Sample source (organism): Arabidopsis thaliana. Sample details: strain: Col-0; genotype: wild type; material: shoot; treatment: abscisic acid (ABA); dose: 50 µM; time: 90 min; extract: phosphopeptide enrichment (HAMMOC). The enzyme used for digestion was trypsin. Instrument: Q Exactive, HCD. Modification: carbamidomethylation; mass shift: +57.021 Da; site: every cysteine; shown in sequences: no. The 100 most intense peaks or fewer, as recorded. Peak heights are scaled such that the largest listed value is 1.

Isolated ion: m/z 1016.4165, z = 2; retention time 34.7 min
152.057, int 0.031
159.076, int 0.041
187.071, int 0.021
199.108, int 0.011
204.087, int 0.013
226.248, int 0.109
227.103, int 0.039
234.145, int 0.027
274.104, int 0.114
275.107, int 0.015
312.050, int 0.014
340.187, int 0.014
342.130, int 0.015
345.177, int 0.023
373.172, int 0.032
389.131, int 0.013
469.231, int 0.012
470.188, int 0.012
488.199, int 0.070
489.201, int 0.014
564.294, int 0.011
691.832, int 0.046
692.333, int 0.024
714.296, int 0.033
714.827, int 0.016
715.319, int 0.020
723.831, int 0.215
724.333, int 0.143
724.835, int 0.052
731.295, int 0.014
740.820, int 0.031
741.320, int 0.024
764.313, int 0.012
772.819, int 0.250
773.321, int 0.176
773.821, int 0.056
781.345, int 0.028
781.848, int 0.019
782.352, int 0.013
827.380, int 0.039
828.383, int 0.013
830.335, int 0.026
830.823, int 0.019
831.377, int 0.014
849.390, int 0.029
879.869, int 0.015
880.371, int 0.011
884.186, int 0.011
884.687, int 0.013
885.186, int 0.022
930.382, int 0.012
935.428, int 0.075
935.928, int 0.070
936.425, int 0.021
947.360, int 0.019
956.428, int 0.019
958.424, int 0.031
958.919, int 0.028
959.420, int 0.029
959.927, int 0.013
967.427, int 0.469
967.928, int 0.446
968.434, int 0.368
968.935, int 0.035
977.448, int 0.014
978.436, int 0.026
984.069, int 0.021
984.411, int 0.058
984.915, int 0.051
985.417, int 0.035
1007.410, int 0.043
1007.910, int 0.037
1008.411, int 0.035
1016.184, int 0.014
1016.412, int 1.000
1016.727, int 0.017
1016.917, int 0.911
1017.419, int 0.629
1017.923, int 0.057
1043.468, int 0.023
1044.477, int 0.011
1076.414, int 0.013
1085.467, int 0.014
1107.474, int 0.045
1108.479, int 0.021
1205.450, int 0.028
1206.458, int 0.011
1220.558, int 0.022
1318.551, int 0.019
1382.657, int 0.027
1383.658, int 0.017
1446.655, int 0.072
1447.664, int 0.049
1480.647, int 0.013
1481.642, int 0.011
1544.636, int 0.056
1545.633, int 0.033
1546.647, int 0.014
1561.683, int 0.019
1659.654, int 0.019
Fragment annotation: 1016.412 [precursor++] | 1016.917 [precursor++ 13C] | 1017.419 [precursor++ 13C2] | 967.427 [precursor-H3PO4++] | 967.928 [precursor-H3PO4++ 13C] | 968.434 [precursor-H3PO4++ 13C2] | 772.819 [y12++] | 723.831 [y12-H3PO4++] | 773.321 [y12++ 13C] | 724.333 [y12-H3PO4++ 13C] | 274.104 [b3] | 1446.655 [y12-H3PO4] | 488.199 [b5] | 984.411 [precursor-CH4SO++] | 1017.923 [precursor++ 13C3] | 1544.636 [y12] | 773.821 [y12++ 13C2] | 724.835 [y12-H3PO4++ 13C2] | 984.915 [precursor-CH4SO++ 13C] | 1447.664 [y12-H3PO4 13C] | 1107.474 [y9-H3PO4] | 1007.410 [precursor-H2O++] | 159.076 [int. GE-CO] | 227.103 [int. PE] | 827.380 [b8] | 1007.910 [precursor-H2O++ 13C] | 985.417 [precursor-CH4SO++ 13C2] | 968.935 [precursor-H3PO4++ 13C3] | 1008.411 [precursor-H2O++ 13C2] | 714.296 [b7] | 1545.633 [y12 13C] | 373.172 [b4] | 740.820 [y12-CH4SO++] | 849.390 [y7-H3PO4] | 1205.450 [y9] | 781.345 [y13-H3PO4++] | 830.335 [y13++] | 978.436 [y8-H3PO4] | 741.320 [y12-CH4SO++ 13C] | 345.177 [a4] | 1220.558 [y10-H3PO4] | 187.071 [int. GE] | 1108.479 [y9-H3PO4 13C] | 947.360 [y7] | 1561.683 [y13-H3PO4] | 781.848 [y13-H3PO4++ 13C] | 956.428 [b9] | 1318.551 [y10] | 1659.654 [y13] | 342.130 [int. DPE] | 879.869 [y14++] | 275.107 [b3 13C] | 731.295 [y5] | 340.187 [int. PEI] | 1085.467 [b10] | 1546.647 [y12 13C2] | 489.201 [b5 13C] | 828.383 [b8 13C] | 1076.414 [y8] | 782.352 [y13-H3PO4++ 13C2] | 764.313 [y12-NH3++] | 469.231 [int. PEIE] | 470.188 [b5-H2O] | 564.294 [y4] | 199.108 [int. PE-CO] | 1206.458 [y9 13C] | 880.371 [y14++ 13C]
Interpretation: SGEVDPEIEESES(ph)M(ox)NRK (confidence 98%)
Modifications: phosphorylation on S13 and oxidation on M14 | Molecular formula: C77H127N22O38PS | Calculated monoisotopic mass: 2030.8140 Da | Explained intensity: 88% | Bonds covered: 9 of 16 | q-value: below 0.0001 | Neutral mass: 2030.818 Da | Order taken from the database: S1-E3, P6-E7, S11-E12, M14-K17